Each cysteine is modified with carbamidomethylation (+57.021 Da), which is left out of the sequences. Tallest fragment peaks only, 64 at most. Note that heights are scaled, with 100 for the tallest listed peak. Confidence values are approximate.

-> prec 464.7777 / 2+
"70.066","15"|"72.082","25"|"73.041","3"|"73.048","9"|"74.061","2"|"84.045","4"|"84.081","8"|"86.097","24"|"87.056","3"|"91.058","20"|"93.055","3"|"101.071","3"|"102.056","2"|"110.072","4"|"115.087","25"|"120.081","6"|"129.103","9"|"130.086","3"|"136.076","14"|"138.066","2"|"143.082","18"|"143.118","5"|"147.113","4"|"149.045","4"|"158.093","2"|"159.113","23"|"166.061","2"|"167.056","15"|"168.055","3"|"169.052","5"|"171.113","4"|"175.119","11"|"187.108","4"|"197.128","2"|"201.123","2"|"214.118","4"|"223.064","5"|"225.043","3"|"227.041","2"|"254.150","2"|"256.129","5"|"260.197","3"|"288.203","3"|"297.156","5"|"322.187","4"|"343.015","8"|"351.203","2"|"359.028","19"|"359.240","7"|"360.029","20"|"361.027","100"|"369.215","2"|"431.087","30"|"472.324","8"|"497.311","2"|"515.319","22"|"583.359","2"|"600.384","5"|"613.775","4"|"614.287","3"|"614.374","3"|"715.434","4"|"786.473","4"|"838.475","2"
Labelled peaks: 147.113 (y1), 260.197 (y2), 515.319 (y5), 715.434 (y7), 786.473 (y8), 143.082 (b1), 214.118 (b2), 129.103 (y1-H2O), 130.086 (y1-NH3), 201.123 (y4-NH3 2+), 497.311 (y5-H2O), 297.156 (b3-H2O), 115.087 (a1), 254.150 (VPG internal), 256.129 (PGT internal), 369.215 (ATVP internal), 70.066 (immonium P), 72.082 (immonium V), 74.061 (immonium T), 84.081 (immonium K-NH3), 86.097 (immonium L/I)
Possible peptides:
#1 [Carbamyl]-VATVPGTLK 90%
Elemental formula: C41H73N11O13; Precursor mass error: +2.1 ppm; Bonds covered: 5 of 8; Source protein: Large ribosomal subunit protein uL30 (Rpl7, P14148); Location: 11-19; Neutral mass: 927.541 Da; Stretches of unproven order: T3-V4, P5-T7

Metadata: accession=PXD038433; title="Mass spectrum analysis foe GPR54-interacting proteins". Derived from Mus musculus. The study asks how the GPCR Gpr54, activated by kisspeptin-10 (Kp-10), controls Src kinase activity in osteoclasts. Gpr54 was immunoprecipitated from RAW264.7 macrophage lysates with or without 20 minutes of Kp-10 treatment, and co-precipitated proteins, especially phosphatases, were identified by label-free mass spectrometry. Recorded for this sample: strain: RAW264.7; material: macrophage cell line whole-cell lysate; time: 20 minutes; extract: anti-Gpr54 immunoprecipitation, on-bead tryptic digest. Proteins were subjected to digestion with trypsin. Instrument and fragmentation method: Q Exactive, HCD.